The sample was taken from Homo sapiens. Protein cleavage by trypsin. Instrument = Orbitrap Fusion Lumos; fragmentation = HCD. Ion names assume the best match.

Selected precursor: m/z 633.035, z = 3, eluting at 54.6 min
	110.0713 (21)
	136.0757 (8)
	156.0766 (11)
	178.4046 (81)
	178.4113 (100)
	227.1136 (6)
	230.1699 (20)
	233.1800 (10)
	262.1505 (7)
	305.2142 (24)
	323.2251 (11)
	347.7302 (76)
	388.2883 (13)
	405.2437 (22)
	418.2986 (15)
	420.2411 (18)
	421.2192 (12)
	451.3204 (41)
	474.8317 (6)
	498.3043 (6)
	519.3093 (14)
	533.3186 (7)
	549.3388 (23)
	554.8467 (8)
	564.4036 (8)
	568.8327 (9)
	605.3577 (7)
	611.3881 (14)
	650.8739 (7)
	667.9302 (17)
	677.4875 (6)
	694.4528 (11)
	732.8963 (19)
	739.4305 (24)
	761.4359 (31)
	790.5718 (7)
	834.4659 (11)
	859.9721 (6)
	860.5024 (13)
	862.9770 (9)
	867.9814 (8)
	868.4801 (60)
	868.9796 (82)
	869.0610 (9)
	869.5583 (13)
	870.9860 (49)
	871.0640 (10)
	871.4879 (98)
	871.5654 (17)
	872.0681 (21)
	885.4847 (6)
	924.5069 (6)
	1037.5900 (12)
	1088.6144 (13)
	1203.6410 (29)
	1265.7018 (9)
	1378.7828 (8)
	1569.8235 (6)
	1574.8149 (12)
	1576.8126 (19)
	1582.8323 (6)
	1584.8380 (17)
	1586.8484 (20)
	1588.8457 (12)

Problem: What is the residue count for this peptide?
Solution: 11 amino acid residues.

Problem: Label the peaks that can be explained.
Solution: intact tag = 305.2142, y3^2 = 347.7302, y4^2 = 405.2437, b1 = 420.2411, y1 = 451.3204, b2 = 519.3093, y7^2 = 568.8327, y3 = 694.4528, y10^2 = 739.4305, b4 = 761.4359, b5 = 860.5024, y5 = 924.5069, y6 = 1037.5900, b7 = 1088.6144, b8 = 1203.6410, y8 = 1265.7018, y9 = 1378.7828

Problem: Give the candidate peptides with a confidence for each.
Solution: [+304.2071]-DVLEVLDDSRK[+304.2071] (high, 99%)